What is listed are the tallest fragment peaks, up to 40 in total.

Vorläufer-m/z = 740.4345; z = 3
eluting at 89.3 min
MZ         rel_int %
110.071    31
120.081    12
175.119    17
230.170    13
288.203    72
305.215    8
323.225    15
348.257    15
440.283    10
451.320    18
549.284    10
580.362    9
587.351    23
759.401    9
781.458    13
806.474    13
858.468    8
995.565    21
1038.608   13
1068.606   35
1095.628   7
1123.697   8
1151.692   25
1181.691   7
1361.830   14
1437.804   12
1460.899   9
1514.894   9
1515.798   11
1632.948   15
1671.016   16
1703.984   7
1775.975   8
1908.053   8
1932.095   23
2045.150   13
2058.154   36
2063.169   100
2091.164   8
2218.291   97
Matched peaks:
| m/z | ion |
|---|---|
| 175.119 | y1 +R |
| 288.203 | y2 +L |
| 587.351 | y5 +AID |
| 759.401 | y7 +GD |
| 858.468 | y8 +V |
| 1068.606 | y10 +PL |
| 1181.691 | y11 +L |
| 1671.016 | y13 +GK(tmtpro) |
| 549.284 | b2 +(tmtpro)-EN(deam) |
| 1038.608 | b4 +GK(tmtpro) |
| 1151.692 | b5 +L |
| 1361.830 | b7 +PL |
| 1460.899 | b8 +V |
| 1632.948 | b10 +GD |
| 1703.984 | b11 +A |
| 1932.095 | b13 +ID |
| 1123.697 | a5 |
| 305.215 | cleaved tag |
Likeliest peptide: (tmtpro)-EN(deam)GK(tmtpro)LPLVGDAIDLR (98%)
Mods: a TMTpro tag on the N-terminus, deamidation on N2 and a TMTpro tag on K4
Error: -0.1 ppm
Bonds covered: 9 of 14
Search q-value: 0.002
Protein: Piccolo (presynaptic cytomatrix protein) (Pclo, F1M7V4)
Location: 2661-2675
Species: Rattus norvegicus

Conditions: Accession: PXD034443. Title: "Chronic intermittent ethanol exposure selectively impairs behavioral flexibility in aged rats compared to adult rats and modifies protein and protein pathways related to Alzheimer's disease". The specimen is from Rattus norvegicus. The sample: material: hippocampus; time: young adult (8 weeks old at start); tmt mix: ethanol gavage and water gavage rats; fraction: 1. Proteolysis was carried out with trypsin. Recorded on Q Exactive HF.